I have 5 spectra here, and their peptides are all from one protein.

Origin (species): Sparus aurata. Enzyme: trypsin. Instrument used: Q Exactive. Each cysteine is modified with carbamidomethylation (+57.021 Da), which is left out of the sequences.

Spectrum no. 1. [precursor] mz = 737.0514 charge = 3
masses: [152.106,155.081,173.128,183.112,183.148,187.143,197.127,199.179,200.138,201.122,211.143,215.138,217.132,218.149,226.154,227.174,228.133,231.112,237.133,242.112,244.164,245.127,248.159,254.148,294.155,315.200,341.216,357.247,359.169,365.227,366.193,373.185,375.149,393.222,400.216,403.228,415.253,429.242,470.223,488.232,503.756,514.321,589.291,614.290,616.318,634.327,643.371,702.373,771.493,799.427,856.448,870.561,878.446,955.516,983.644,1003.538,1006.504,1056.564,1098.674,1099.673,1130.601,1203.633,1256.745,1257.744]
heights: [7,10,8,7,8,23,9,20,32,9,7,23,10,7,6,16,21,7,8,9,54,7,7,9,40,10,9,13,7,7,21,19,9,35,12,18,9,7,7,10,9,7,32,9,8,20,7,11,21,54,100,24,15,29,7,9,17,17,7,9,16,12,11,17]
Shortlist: {"GVHVPGSPFQFTVGPLGEGGAAK": "almost certain, 99%"}
Peak annotations: 856.448 (y10) | 799.427 (y9) | 294.155 (b3) | 393.222 (b4) | 200.138 (y2-18) | 589.291 (y7) | 955.516 (y11) | 366.193 (b8^2+) | 634.327 (b7) | 373.185 (int PFQ) | 403.228 (y5) | 1006.504 (b10) | 1056.564 (y12) | 878.446 (b9) | 400.216 (y9^2+) | 1203.633 (y13) | 702.373 (y8) | 155.081 (int PG) | 217.132 (int PF-28) | 254.148 (int VPG) | 614.290 (int PGSPFQ) | 242.112 (int PGS) | 503.756 (b10^2+) | 197.127 (int VP) | 201.122 (y2-17) | 616.318 (b7-18) | 183.148 (int PL-28) | 237.133 (int VH) | 245.127 (int PF) | 365.227 (a4) | 218.149 (y2) | 211.143 (int PL)

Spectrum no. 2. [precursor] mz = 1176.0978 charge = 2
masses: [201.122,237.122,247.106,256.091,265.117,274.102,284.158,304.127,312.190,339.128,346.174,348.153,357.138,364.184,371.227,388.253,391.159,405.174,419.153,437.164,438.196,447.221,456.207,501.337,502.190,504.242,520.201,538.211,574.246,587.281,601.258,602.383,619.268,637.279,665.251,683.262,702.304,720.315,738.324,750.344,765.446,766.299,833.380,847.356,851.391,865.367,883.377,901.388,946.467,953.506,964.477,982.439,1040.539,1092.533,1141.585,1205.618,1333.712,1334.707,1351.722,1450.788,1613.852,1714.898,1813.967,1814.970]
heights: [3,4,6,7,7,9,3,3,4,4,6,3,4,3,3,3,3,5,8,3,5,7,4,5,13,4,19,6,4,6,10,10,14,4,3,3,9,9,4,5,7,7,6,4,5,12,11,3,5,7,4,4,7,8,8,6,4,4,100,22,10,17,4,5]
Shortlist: {"DGTYTVTYVPLTSGMYTLQLK": "almost certain, 99%"}
Peak annotations: 1351.722 (y12) | 1450.788 (y13) | 520.201 (b5-18) | 1714.898 (y15) | 619.268 (b6-18) | 883.377 (b8-18) | 1613.852 (y14) | 602.383 (y5) | 274.102 (b3) | 720.315 (b7-18) | 419.153 (b4-18) | 1141.585 (y10) | 765.446 (y6) | 265.117 (int TY) | 256.091 (b3-18) | 1040.539 (y9) | 953.506 (y8) | 247.106 (int TY-18) | 538.211 (b5) | 346.174 (int YTV-18) | 587.281 (int PLTSGM) | 1814.970 (y16 isotope) | 501.337 (y4) | 237.122 (int TY-28) | 1334.707 (y12-18 isotope) | 982.439 (b9-18) | 637.279 (b6) | 738.324 (b7) | 1333.712 (y12-18) | 1813.967 (y16) | 312.190 (int PLT) | 388.253 (y3) | 901.388 (b8) | 371.227 (y3-17) | 437.164 (b4) | 364.184 (int YTV) | 201.122 (int TV)

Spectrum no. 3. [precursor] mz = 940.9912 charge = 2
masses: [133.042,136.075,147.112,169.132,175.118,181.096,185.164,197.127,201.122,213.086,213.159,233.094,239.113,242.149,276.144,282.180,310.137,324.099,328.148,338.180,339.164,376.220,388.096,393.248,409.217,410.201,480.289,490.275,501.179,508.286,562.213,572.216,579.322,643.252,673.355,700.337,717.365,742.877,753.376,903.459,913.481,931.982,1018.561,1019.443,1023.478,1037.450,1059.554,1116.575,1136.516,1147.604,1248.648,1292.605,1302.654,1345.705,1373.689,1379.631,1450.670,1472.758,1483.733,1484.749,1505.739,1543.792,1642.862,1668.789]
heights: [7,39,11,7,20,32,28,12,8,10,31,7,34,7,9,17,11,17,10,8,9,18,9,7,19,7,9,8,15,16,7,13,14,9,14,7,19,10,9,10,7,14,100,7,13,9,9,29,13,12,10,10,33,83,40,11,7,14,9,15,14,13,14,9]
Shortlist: {"HTVAVAWGGVSVPNSPFR": "almost certain, 99%"}
Peak annotations: 1373.689 (y13) | 239.113 (b2) | 1302.654 (y12) | 1116.575 (y11) | 175.118 (y1) | 409.217 (b4) | 717.365 (y6) | 508.286 (b5) | 1472.758 (y14) | 1642.862 (y16) | 579.322 (b6) | 931.982 (precursor-18^2+) | 1543.792 (y15) | 903.459 (y8) | 480.289 (a5) | 1059.554 (y10) | 338.180 (b3) | 490.275 (b5-18) | 242.149 (int AVA) | 700.337 (y6-17)

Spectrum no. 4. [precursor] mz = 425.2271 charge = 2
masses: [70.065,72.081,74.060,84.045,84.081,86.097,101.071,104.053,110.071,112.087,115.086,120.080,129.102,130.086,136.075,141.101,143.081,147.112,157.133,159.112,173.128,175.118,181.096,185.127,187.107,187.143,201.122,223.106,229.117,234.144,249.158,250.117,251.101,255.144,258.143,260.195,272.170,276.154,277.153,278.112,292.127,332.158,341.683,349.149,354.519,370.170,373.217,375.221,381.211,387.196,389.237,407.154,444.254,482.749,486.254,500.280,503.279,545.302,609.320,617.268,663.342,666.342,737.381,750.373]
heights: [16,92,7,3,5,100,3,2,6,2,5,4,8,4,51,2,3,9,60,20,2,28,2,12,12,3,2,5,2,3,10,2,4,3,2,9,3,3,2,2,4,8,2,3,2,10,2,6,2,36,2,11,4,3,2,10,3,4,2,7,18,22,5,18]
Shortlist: {"VSYIPDR": "almost certain, 99%"}
Peak annotations: 86.097 (Imm-L/I) | 72.081 (Imm-V) | 136.075 (Imm-Y) | 387.196 (y3) | 175.118 (y1) | 159.112 (a2) | 663.342 (y5) | 750.373 (y6) | 70.065 (Imm-P) | 187.107 (b2) | 249.158 (int YI-28) | 370.170 (y3-17) | 500.280 (y4) | 332.158 (b3-18) | 223.106 (int SY-28) | 251.101 (int SY) | 277.153 (int YI) | 112.087 (Imm-R-17)

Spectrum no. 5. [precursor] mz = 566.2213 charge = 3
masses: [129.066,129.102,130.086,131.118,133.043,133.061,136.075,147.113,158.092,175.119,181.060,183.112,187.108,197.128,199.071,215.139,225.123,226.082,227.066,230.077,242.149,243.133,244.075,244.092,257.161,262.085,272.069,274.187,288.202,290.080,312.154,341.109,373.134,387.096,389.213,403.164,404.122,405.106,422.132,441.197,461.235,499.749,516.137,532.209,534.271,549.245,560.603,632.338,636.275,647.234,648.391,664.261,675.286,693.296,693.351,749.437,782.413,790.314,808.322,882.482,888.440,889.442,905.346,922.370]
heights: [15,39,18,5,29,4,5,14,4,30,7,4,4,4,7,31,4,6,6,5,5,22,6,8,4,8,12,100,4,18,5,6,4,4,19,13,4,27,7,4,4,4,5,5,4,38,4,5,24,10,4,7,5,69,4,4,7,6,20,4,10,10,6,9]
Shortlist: {"IECEDQNDGSCDVR": "almost certain, 99%"}
Peak annotations: 274.187 (y2) | 693.296 (y6) | 549.245 (y4) | 215.139 (a2) | 175.119 (y1) | 133.043 (Imm-C(cam)) | 405.106 (int CED) | 636.275 (y5) | 243.133 (b2) | 808.322 (y7) | 389.213 (y3) | 290.080 (int EC) | 403.164 (b3) | 272.069 (int EC-18) | 647.234 (b5) | 922.370 (y8) | 244.092 (int DQ) | 262.085 (int EC-28) | 905.346 (y8-17) | 790.314 (y7-18) | 230.077 (int ND) | 532.209 (b4) | 675.286 (y6-18) | 257.161 (y2-17) | 387.096 (int CED-18) | 225.123 (b2-18) | 373.134 (int EDQ) | 158.092 (y1-17)

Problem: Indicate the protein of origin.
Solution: Filamin B (FLNB, A0A671XTP3).